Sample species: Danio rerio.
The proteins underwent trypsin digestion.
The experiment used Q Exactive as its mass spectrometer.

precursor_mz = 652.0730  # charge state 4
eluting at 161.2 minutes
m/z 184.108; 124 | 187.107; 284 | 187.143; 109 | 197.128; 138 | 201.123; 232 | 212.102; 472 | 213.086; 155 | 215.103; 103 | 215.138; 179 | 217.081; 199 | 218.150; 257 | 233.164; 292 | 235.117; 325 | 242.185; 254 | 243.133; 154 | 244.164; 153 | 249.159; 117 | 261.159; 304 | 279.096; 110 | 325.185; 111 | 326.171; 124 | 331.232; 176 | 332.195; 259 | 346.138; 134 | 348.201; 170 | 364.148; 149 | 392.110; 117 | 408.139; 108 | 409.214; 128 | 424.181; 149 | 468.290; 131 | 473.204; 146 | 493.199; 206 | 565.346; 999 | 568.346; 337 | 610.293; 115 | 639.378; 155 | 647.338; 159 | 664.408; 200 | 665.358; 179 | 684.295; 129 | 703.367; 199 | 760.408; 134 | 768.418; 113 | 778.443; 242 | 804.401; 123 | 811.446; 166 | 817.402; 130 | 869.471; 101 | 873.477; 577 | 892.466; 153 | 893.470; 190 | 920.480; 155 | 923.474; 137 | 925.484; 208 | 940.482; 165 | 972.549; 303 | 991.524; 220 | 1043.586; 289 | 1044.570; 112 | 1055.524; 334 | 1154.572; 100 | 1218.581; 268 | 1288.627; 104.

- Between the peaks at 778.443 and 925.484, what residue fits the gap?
  The observed gap, 147.041, agrees with the residue mass of methionine (M) with oxidation, 147.035.

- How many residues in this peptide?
  Number of residues: 22.

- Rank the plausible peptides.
  LKPNPDLM[Oxidation]FTDVYDEM[Oxidation]VPHIAK
Estimated probability: 0.99

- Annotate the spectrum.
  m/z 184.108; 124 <unknown> | 187.107; 284 <unknown> | 187.143; 109 <unknown> | 197.128; 138 <unknown> | 201.123; 232 <y2-NH3> | 212.102; 472 <unknown> | 213.086; 155 <unknown> | 215.103; 103 <unknown> | 215.138; 179 <unknown> | 217.081; 199 <unknown> | 218.150; 257 <y2> | 233.164; 292 <unknown> | 235.117; 325 <unknown> | 242.185; 254 <b2> | 243.133; 154 <unknown> | 244.164; 153 <unknown> | 249.159; 117 <unknown> | 261.159; 304 <unknown> | 279.096; 110 <unknown> | 325.185; 111 <unknown> | 326.171; 124 <int PDL> | 331.232; 176 <y3> | 332.195; 259 <unknown> | 346.138; 134 <int FTD-H2O> | 348.201; 170 <int PHI> | 364.148; 149 <int FTD> | 392.110; 117 <int DEM[Oxidation]> | 408.139; 108 <int YDE> | 409.214; 128 <unknown> | 424.181; 149 <int PNPD> | 468.290; 131 <y4> | 473.204; 146 <int PDLM[Oxidation]> | 493.199; 206 <unknown> | 565.346; 999 <y5> | 568.346; 337 <unknown> | 610.293; 115 <unknown> | 639.378; 155 <unknown> | 647.338; 159 <unknown> | 664.408; 200 <y6> | 665.358; 179 <b6> | 684.295; 129 <int PNPDLM[Oxidation]> | 703.367; 199 <unknown> | 760.408; 134 <unknown> | 768.418; 113 <unknown> | 778.443; 242 <b7> | 804.401; 123 <unknown> | 811.446; 166 <y7> | 817.402; 130 <unknown> | 869.471; 101 <unknown> | 873.477; 577 <unknown> | 892.466; 153 <unknown> | 893.470; 190 <unknown> | 920.480; 155 <unknown> | 923.474; 137 <y8-NH3> | 925.484; 208 <b8> | 940.482; 165 <y8> | 972.549; 303 <unknown> | 991.524; 220 <y9-CH4SO> | 1043.586; 289 <unknown> | 1044.570; 112 <unknown> | 1055.524; 334 <y9> | 1154.572; 100 <unknown> | 1218.581; 268 <y10> | 1288.627; 104 <b11>.